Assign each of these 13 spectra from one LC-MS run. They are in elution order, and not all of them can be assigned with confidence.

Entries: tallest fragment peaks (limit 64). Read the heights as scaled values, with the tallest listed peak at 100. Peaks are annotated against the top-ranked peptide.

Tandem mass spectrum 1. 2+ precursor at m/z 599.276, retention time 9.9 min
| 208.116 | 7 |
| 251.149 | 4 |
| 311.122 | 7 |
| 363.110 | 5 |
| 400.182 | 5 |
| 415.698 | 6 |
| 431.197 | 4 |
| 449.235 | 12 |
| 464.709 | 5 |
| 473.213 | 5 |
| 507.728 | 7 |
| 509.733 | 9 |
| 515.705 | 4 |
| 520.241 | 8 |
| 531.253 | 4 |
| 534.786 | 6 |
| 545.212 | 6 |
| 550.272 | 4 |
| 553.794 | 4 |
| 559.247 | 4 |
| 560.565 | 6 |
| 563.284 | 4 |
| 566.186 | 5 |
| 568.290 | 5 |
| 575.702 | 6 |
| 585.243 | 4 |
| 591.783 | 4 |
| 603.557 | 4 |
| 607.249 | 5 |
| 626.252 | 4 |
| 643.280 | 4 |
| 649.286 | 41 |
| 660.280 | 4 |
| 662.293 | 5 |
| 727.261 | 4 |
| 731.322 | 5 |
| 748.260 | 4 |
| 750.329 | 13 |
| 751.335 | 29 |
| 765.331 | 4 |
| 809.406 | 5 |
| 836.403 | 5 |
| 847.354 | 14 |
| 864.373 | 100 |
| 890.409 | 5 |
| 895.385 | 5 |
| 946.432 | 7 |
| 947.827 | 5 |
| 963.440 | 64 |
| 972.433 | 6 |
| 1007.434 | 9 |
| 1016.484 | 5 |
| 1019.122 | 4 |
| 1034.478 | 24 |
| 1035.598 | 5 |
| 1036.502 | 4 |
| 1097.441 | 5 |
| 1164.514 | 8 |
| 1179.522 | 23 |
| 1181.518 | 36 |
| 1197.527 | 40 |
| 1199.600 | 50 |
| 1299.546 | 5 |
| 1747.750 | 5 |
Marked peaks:
y4 520.241
y5 +E 649.286
y6 +T 750.329
y7 +N 864.373
y8 +V 963.440
y9 +A 1034.478
y7-NH3 847.354
b4-NH3 431.197
b5-H2O 531.253
Matches:
#1 YAVNTETDER	0.98
Explained intensity: 38%
Observed mass: 1196.537 Da

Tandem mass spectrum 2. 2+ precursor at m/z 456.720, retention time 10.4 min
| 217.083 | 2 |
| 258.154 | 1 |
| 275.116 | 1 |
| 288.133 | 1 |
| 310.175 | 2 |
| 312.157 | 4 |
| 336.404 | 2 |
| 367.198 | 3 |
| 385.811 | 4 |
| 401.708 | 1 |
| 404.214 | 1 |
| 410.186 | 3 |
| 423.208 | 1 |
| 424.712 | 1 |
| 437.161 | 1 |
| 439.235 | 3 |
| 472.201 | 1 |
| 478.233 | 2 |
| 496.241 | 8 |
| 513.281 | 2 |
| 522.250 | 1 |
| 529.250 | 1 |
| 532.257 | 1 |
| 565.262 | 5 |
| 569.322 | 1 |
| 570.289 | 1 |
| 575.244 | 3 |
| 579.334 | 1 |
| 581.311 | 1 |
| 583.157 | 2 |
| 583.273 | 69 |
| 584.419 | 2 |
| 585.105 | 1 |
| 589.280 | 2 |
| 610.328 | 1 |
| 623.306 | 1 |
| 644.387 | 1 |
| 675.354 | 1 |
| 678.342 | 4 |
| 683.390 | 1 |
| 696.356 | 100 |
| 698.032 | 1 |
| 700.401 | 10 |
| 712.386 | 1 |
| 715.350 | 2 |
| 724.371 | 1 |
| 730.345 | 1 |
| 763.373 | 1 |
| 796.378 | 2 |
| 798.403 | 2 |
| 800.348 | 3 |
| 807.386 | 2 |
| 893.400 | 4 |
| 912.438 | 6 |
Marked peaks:
y2 +YK 310.175
y3 +G 367.198
y4 +E 496.241
y5 +S 583.273
y6 +L 696.356
b2 +DT 217.083
y4-H2O 478.233
y5-H2O 565.262
y6-H2O 678.342
b3-H2O 312.157
precursor 912.438
Matches:
#1 DTLSEGYK	0.95
Explained intensity: 72%
Observed mass: 911.425 Da

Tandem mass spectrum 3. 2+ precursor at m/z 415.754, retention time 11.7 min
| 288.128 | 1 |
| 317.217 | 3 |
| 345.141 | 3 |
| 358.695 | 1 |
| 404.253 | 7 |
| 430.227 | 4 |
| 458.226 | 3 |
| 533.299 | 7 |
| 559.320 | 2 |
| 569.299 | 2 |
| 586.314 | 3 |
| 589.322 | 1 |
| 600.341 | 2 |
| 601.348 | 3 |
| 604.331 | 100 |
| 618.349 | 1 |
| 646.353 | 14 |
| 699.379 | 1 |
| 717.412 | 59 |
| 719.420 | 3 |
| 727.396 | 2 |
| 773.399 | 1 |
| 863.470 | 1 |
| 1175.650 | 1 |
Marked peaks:
y3 +GIK 317.217
y4 +S 404.253
y5 +E 533.299
y6 +A 604.331
y7 +I 717.412
y6-H2O 586.314
AESG internal 345.141
Matches:
#1 IIAESGIK	0.95
Explained intensity: 81%
Observed mass: 829.493 Da

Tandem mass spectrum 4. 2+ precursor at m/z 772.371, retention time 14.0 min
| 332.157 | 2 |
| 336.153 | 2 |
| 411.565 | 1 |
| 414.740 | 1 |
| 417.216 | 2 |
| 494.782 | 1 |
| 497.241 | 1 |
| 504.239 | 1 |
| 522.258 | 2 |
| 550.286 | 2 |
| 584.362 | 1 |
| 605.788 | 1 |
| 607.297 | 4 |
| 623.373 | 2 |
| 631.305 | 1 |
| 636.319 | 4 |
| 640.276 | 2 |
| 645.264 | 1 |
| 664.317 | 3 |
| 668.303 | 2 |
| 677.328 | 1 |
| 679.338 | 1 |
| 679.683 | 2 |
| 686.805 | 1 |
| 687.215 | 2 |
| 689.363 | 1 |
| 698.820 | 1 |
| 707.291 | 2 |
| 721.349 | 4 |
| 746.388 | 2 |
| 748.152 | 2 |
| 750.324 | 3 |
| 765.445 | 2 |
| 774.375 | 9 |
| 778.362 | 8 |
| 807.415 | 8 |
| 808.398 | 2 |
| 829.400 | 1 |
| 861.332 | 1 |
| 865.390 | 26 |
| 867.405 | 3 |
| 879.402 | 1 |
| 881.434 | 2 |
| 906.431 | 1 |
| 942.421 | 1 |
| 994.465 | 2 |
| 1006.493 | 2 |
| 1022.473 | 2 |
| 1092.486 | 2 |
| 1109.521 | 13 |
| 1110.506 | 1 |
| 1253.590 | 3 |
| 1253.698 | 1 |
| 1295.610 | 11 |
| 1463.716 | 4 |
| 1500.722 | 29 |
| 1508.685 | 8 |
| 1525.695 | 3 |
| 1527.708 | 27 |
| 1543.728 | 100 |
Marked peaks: -
Matches: unknown
Observed mass: 1542.727 Da

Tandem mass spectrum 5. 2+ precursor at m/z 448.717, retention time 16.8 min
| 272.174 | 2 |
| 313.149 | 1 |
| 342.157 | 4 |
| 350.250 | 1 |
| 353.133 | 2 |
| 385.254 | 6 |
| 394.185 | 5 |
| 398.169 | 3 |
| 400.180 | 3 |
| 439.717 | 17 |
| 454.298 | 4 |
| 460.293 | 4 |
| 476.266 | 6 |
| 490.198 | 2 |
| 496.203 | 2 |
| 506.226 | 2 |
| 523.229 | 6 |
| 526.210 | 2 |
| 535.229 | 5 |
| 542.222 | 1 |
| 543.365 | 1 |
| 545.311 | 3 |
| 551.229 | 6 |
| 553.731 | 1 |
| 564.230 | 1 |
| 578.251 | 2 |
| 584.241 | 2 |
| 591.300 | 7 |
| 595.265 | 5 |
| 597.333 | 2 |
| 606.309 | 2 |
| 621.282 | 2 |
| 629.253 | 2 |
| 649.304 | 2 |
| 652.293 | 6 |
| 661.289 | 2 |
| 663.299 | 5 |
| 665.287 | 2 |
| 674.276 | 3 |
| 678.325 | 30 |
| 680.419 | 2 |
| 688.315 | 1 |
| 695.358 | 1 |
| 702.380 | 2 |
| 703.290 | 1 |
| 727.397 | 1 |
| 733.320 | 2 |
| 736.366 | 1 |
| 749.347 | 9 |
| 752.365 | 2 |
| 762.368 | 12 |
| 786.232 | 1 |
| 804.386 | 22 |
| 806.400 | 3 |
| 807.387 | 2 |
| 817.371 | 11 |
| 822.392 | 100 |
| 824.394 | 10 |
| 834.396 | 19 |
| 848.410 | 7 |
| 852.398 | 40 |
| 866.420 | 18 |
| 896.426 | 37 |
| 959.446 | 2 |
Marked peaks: -
Matches: no reliable match
Observed mass: 895.419 Da

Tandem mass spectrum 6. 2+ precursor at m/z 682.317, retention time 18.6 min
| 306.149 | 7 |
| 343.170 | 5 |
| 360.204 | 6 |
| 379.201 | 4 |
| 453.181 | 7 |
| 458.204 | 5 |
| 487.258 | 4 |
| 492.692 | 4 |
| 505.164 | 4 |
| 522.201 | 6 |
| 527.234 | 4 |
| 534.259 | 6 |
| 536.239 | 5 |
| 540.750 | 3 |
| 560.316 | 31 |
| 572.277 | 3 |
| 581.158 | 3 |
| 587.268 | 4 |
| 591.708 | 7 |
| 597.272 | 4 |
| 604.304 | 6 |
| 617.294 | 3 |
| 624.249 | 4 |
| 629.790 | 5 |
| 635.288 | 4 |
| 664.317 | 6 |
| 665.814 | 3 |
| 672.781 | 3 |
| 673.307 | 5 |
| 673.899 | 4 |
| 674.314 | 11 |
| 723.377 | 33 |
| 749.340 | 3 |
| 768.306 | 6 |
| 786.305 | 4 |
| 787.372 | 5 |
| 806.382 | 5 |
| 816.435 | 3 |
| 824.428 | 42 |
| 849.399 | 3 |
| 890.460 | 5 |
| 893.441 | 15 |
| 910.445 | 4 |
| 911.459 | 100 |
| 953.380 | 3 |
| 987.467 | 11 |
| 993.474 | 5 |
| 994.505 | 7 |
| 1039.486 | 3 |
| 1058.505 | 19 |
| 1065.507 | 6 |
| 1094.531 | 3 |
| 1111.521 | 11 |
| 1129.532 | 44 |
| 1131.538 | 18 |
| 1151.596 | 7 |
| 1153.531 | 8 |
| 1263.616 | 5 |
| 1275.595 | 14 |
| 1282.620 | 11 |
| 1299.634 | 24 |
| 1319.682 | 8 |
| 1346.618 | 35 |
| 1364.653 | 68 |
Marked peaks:
y5 560.316
y6 +Y 723.377
y7 +T 824.428
y8 +S 911.459
y9 +M(+15.99) 1058.505
y10 +A 1129.532
b3 +SFA 306.149
b4 +M(+15.99) 453.181
y3-NH3 343.170
y8-H2O 893.441
y10-H2O 1111.521
b5-H2O 522.201
Matches:
#1 SFAM(+15.99)STYSIANR	0.99
Explained intensity: 45%
Observed mass: 1362.619 Da

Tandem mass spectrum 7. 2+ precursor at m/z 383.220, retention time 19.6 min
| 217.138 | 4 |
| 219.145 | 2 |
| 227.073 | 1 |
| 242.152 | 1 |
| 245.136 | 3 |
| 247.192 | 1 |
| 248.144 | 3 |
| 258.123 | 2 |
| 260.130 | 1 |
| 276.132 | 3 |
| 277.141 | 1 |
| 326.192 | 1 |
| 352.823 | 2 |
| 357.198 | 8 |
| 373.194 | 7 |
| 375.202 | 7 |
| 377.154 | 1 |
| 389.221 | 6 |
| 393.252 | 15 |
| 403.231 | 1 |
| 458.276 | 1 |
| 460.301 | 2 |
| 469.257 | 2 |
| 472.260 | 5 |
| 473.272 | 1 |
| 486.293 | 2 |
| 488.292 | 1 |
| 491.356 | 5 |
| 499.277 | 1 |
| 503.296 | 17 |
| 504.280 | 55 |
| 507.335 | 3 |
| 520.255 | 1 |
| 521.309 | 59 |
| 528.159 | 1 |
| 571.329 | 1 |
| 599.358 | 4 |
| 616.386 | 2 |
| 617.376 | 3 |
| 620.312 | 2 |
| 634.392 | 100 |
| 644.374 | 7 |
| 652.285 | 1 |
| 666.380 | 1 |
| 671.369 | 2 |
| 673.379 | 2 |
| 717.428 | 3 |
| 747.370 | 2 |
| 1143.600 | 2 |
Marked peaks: -
Matches: no peptide assigned
Observed mass: 764.425 Da

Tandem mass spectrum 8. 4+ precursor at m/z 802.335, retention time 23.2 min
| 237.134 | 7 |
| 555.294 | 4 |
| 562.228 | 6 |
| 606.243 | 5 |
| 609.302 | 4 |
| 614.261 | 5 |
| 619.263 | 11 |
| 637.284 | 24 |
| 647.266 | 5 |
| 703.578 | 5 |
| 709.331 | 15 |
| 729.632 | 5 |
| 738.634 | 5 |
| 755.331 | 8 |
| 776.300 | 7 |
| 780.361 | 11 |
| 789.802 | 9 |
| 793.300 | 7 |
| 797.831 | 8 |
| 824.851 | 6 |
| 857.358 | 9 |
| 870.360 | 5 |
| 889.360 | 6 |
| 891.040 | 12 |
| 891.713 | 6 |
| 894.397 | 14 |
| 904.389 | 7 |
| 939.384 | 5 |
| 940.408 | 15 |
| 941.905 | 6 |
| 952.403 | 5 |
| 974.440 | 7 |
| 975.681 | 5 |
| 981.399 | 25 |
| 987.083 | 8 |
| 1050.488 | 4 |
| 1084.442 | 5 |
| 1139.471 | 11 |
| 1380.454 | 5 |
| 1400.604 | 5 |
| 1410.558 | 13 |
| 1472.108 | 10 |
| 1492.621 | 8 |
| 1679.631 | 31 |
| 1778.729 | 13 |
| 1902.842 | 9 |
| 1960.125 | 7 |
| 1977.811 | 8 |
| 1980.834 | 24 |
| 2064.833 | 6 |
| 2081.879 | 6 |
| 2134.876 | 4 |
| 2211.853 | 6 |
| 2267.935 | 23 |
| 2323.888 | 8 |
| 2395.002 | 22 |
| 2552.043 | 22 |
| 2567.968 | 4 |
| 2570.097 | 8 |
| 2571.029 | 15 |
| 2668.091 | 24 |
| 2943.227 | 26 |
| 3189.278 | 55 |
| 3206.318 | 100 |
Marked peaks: -
Matches: unassigned
Observed mass: 3205.311 Da

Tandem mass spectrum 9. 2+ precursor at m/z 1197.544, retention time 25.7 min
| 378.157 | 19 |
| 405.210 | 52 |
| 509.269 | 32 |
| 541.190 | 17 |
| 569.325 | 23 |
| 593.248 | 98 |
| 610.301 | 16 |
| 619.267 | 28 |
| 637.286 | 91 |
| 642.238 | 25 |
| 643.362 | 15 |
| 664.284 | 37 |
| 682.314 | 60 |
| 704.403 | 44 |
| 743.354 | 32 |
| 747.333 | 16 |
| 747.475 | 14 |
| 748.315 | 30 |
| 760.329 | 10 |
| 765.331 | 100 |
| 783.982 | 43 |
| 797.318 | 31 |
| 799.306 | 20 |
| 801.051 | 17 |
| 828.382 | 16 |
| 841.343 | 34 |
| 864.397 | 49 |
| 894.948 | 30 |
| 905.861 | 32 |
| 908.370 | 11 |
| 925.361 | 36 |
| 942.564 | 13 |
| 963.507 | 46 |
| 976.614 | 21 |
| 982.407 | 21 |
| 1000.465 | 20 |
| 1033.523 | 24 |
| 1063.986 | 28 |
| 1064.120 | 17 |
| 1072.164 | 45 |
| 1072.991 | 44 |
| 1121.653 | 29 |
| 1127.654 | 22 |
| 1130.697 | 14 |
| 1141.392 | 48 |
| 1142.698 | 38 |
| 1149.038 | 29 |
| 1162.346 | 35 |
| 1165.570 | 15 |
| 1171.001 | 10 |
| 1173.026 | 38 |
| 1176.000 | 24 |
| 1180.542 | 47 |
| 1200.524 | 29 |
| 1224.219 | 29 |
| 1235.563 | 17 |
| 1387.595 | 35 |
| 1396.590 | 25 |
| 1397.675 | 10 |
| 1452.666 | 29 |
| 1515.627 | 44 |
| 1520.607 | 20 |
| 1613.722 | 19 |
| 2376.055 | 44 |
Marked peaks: -
Matches: no reliable match
Observed mass: 2393.073 Da

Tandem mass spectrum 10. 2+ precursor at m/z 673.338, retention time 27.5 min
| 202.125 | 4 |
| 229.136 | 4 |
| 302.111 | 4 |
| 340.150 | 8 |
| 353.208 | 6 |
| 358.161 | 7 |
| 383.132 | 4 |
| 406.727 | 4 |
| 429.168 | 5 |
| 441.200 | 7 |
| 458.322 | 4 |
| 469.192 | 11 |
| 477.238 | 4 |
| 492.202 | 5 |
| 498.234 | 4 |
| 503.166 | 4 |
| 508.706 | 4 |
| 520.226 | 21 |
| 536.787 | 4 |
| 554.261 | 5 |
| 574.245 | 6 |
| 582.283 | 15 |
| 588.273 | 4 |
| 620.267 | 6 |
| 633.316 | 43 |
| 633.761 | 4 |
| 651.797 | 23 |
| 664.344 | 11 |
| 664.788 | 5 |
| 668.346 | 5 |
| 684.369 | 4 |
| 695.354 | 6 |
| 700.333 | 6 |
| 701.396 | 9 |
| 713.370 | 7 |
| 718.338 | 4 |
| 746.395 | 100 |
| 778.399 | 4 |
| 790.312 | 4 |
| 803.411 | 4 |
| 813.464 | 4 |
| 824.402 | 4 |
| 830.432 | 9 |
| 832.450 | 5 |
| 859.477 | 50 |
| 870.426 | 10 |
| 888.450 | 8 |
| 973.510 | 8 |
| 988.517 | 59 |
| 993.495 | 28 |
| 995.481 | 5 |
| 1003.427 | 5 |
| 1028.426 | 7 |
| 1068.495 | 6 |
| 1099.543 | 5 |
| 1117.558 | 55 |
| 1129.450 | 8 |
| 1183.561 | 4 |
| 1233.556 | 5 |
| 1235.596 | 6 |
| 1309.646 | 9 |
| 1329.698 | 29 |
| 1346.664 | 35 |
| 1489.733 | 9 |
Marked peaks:
y4 520.226
y5 +L 633.316
y6 +I 746.395
y7 +I 859.477
y8 +E 988.517
y9 +E 1117.558
b3 +EVE 358.161
b6 +EII 713.370
y9-H2O 1099.543
b3-H2O 340.150
b4-H2O 469.192
b5-H2O 582.283
b6-H2O 695.354
precursor-H2O 2+ 664.344
Matches:
#1 EVEEIILDEEK	0.98
Explained intensity: 52%
Observed mass: 1344.661 Da

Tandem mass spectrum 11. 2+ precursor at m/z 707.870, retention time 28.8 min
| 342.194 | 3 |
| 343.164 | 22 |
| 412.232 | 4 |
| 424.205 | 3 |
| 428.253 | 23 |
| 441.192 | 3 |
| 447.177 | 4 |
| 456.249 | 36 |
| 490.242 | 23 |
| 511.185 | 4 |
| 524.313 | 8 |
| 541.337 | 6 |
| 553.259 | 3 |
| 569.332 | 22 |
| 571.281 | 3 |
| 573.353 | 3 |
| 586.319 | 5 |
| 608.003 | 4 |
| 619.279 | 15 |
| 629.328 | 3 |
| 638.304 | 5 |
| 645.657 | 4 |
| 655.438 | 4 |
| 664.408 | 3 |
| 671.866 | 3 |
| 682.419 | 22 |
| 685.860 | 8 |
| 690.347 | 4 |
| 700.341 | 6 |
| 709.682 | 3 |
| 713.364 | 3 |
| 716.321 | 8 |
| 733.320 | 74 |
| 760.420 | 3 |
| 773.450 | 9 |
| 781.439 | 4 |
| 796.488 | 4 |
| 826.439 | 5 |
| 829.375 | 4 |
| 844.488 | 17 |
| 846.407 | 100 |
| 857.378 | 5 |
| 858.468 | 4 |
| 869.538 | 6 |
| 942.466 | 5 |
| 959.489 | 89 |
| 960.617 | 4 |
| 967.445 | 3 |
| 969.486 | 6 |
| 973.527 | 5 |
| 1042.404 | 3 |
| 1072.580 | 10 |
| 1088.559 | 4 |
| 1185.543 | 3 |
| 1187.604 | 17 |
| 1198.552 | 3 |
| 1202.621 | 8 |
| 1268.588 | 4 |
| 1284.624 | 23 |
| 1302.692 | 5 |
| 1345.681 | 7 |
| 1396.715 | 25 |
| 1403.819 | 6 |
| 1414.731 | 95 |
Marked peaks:
y4 490.242
y5 +E 619.279
y6 +N 733.320
y7 +L 846.407
y8 +I 959.489
y9 +I 1072.580
y10 +D 1187.604
b4 343.164
b5 +I 456.249
b6 +I 569.332
b7 +L 682.419
y7-NH3 829.375
y8-NH3 942.466
b7-H2O 664.408
a5 428.253
a6 541.337
precursor 1414.731
Matches:
#1 GGIDIILNENSNR	0.99
Explained intensity: 68%
Observed mass: 1413.725 Da

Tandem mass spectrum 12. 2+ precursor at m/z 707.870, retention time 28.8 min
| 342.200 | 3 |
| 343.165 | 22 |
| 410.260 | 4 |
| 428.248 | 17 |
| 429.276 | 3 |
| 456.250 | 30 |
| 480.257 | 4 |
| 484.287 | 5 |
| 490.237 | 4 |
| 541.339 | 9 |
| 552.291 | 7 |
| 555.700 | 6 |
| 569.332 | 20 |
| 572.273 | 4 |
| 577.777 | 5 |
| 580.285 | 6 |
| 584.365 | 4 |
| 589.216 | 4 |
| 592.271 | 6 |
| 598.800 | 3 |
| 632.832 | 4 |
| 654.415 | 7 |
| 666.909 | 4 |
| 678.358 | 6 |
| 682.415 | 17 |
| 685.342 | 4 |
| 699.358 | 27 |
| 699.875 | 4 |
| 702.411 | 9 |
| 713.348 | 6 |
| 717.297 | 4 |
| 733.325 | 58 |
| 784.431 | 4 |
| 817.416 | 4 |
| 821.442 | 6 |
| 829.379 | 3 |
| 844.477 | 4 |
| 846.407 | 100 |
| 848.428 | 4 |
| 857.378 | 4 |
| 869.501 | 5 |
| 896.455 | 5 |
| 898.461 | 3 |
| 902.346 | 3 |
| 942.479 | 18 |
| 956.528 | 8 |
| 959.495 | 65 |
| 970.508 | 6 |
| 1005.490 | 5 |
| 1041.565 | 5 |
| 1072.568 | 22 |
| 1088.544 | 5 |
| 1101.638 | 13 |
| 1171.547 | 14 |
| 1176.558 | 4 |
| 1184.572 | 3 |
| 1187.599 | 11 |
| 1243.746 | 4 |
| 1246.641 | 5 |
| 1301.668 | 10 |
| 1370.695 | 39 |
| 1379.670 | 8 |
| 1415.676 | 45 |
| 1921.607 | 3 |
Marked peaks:
y4 490.237
y6 +NE 733.325
y7 +L 846.407
y8 +I 959.495
y8 2+ 480.257
y9 +I 1072.568
y10 +D 1187.599
b4 343.165
b5 +I 456.250
b6 +I 569.332
b7 +L 682.415
y7-NH3 829.379
y8-NH3 942.479
a6 541.339
precursor-NH3 2+ 699.358
Matches:
#1 GGIDIILNENSNR	0.95
Explained intensity: 55%
Observed mass: 1413.725 Da

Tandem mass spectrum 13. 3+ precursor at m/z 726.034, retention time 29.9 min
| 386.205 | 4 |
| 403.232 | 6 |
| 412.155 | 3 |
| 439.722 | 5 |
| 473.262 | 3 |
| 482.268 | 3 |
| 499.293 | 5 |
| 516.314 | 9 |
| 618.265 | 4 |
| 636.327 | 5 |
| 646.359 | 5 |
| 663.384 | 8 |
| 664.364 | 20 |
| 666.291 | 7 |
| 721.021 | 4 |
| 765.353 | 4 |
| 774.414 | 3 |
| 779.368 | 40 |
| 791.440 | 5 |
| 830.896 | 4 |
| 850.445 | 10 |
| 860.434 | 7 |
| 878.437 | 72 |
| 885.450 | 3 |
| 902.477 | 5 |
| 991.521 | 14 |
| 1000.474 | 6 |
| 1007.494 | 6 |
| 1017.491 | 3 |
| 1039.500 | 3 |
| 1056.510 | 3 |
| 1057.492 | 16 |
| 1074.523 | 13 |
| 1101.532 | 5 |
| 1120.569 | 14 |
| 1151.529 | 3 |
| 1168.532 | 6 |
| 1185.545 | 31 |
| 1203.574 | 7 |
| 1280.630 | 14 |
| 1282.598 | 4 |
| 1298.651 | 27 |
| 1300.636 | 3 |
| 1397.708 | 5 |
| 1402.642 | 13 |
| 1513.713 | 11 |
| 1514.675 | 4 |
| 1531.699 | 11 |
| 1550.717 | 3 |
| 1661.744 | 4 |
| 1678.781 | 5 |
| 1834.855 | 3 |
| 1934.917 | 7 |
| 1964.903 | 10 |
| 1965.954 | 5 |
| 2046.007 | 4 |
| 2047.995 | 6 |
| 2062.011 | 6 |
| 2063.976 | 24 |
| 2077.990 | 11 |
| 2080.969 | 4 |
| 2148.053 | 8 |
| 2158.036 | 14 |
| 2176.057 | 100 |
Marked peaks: -
Matches: not identified
Observed mass: 2175.080 Da

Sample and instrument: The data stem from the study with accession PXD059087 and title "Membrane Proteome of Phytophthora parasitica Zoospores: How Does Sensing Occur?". Source species: Phytophthora nicotianae. Recorded for this sample: material: zoospore cell body membrane fraction; time: zoospore stage; medium: V8 liquid medium, then 2% water agar for 7 days, zoospores released in water; extract: membrane-enriched (Mem-PER), SDS-PAGE gel band in-gel tryptic digest. Digestion of the proteins employed trypsin. Spectra were acquired on timsTOF Pro.